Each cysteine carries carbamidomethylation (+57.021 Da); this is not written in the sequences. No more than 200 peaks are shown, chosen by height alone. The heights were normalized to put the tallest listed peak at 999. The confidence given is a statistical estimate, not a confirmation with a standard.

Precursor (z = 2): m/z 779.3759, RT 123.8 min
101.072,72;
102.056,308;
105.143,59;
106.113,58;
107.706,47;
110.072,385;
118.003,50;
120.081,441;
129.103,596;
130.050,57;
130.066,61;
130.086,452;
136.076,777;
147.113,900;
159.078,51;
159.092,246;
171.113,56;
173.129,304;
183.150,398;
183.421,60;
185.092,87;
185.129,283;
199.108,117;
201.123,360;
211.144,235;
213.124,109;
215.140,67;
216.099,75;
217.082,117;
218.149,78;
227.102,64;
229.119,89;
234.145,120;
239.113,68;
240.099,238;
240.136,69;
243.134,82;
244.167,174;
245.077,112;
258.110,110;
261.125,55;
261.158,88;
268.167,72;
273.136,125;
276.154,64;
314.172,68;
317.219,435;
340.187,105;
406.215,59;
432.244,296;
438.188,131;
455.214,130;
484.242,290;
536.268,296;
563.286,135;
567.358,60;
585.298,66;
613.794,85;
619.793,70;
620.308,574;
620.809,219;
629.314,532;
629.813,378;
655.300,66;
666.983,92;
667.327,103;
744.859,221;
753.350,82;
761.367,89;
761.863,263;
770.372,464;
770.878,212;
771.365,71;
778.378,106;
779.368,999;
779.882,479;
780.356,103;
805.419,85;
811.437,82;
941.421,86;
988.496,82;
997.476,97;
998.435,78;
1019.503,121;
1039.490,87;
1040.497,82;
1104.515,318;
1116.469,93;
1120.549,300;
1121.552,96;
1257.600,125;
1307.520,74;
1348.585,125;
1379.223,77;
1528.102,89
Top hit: NWHTDVIEMN[Deamidated]GIK
Est. probability: 99%
Modifications: deamidation on N10
Molecular formula: C68H104N18O22S
Share of listed intensity explained: 46%
Cleavages seen: 8 of 12
Organism: Homo sapiens
Neutral mass: 1556.737 Da
Ions assigned: immonium E 102.06 | immonium H 110.07 | y1-18 129.10 | y1-17 130.09 | y1 147.11 | immonium W 159.09 | a2 273.14 | y3 317.22 | y4 432.24 | b3 438.19 | y5 563.29 | y11-18^2+ 620.31 | y11-18^2+ isotope 620.81 | y11^2+ 629.31 | y11^2+ isotope 629.81 | parent-18^2+ 770.37 | parent-18^2+ isotope 770.88 | parent^2+ 779.37 | y7 805.42 | y9 1019.50 | y10 1120.55 | y10 isotope 1121.55 | y11 1257.60

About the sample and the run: Derived from Homo sapiens. Proteins were subjected to digestion with trypsin. The spectra were recorded with HCD fragmentation.